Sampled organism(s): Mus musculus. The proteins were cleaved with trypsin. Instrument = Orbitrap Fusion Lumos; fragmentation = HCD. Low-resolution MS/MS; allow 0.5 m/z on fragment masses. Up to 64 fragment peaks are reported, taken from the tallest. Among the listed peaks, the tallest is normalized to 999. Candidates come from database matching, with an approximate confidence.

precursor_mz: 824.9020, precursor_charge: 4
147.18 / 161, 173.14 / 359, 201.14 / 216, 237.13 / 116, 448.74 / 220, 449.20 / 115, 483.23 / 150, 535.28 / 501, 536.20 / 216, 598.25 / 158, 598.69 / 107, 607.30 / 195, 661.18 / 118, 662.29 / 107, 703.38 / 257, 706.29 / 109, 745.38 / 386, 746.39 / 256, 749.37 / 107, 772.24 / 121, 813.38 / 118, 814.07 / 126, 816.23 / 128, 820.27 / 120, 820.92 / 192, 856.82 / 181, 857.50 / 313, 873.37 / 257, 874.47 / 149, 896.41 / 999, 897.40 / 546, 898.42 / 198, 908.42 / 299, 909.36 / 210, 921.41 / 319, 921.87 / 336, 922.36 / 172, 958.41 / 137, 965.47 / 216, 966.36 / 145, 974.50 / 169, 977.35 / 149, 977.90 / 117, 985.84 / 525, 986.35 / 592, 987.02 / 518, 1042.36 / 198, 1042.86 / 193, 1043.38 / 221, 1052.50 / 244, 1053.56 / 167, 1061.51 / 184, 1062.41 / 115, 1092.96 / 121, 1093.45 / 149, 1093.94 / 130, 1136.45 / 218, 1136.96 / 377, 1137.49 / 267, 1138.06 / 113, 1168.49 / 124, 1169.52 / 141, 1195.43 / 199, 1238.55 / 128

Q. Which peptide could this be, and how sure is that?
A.
1. VHGQLPLYGM[+15.9949]TIEESEEEWGVPHC[+57.0215]LTLR [0.99]

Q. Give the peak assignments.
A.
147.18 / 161 n/a, 173.14 / 359 n/a, 201.14 / 216 n/a, 237.13 / 116 b2, 448.74 / 220 y7²⁺, 449.20 / 115 n/a, 483.23 / 150 b9²⁺, 535.28 / 501 b5, 536.20 / 216 b5 M+1, 598.25 / 158 n/a, 598.69 / 107 n/a, 607.30 / 195 b11²⁺, 661.18 / 118 n/a, 662.29 / 107 y5, 703.38 / 257 n/a, 706.29 / 109 n/a, 745.38 / 386 b7, 746.39 / 256 n/a, 749.37 / 107 n/a, 772.24 / 121 n/a, 813.38 / 118 y13²⁺, 814.07 / 126 n/a, 816.23 / 128 n/a, 820.27 / 120 n/a, 820.92 / 192 n/a, 856.82 / 181 y14²⁺, 857.50 / 313 n/a, 873.37 / 257 n/a, 874.47 / 149 n/a, 896.41 / 999 y7, 897.40 / 546 y7 M+1, 898.42 / 198 n/a, 908.42 / 299 b8, 909.36 / 210 b8 M+1, 921.41 / 319 n/a, 921.87 / 336 y15²⁺, 922.36 / 172 n/a, 958.41 / 137 n/a, 965.47 / 216 b9 or b17²⁺, 966.36 / 145 n/a, 974.50 / 169 n/a, 977.35 / 149 n/a, 977.90 / 117 n/a, 985.84 / 525 n/a, 986.35 / 592 y16²⁺, 987.02 / 518 n/a, 1042.36 / 198 y17²⁺, 1042.86 / 193 n/a, 1043.38 / 221 n/a, 1052.50 / 244 y9, 1053.56 / 167 y9 M+1, 1061.51 / 184 n/a, 1062.41 / 115 n/a, 1092.96 / 121 n/a, 1093.45 / 149 y18²⁺, 1093.94 / 130 n/a, 1136.45 / 218 n/a, 1136.96 / 377 n/a, 1137.49 / 267 n/a, 1138.06 / 113 n/a, 1168.49 / 124 n/a, 1169.52 / 141 n/a, 1195.43 / 199 n/a, 1238.55 / 128 y10

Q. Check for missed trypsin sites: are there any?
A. No missed cleavages.

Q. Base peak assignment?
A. Identity of m/z 896.41: y7 - the last 7 residues (PHCLTLR), charge 1+.

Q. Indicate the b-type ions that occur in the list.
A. b2, b5, b7, b8, b9 and b11.